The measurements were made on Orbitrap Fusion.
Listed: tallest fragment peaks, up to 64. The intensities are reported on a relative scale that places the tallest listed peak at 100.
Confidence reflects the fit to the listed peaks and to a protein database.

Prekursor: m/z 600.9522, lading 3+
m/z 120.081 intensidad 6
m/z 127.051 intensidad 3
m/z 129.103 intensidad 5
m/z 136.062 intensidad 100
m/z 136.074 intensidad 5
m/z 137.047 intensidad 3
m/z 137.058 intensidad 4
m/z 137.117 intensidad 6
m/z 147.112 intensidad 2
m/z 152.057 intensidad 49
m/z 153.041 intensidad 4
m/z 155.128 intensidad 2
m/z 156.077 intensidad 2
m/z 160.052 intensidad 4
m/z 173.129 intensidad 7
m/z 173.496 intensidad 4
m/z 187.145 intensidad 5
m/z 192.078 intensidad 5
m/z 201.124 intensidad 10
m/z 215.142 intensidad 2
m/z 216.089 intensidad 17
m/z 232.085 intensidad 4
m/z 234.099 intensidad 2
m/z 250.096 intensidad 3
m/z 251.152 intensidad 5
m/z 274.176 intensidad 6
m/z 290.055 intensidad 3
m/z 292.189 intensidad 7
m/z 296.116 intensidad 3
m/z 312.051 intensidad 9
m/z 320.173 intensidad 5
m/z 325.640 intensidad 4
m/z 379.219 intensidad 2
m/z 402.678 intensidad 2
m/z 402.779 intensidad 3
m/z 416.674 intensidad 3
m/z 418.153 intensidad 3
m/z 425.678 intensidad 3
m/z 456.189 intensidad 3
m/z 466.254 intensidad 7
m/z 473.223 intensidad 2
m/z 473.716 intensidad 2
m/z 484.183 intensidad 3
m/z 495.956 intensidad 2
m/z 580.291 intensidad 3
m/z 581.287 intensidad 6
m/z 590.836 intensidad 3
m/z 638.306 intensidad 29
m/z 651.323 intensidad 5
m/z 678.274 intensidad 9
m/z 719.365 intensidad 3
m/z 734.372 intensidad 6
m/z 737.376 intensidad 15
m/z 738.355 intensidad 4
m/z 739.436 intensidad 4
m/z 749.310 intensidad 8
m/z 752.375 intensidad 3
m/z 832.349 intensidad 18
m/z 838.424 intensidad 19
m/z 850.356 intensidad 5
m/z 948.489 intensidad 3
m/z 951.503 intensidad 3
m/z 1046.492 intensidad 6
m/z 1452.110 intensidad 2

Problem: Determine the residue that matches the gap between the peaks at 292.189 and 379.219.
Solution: The two peaks differ by 87.030; this matches serine (S), residue mass 87.032.

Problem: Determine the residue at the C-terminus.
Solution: Lysine, i.e. K.

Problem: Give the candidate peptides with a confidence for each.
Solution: HLS(ph)PYATLTVGDSSHK(+8)
Chance of being right: 0.99

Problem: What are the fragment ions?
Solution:
Y immonium 136.074
y1-H2O 137.117
y1 155.128
b2 251.152
y2-H2O 274.176
y2 292.189
b3-H3PO4 320.173
y3 379.219
b7-H2O++ 416.674
b3 418.153
b7++ 425.678
y4 466.254
b8-H2O++ 473.223
b8-H2O++ isotope 473.716
b5-H3PO4 580.291
y5 581.287
y6 638.306
b6-H3PO4 651.323
b5 678.274
y7-H2O 719.365
y7 737.376
b6 749.310
b7-H3PO4 752.375
b7-H2O 832.349
y8 838.424
b7 850.356
y9 951.503
b9-H2O 1046.492

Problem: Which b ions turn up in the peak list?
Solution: b2, b3, b5, b6 and b7.

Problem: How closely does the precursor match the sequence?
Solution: The mass error is +0.7 ppm, as the calculated m/z is 600.9518.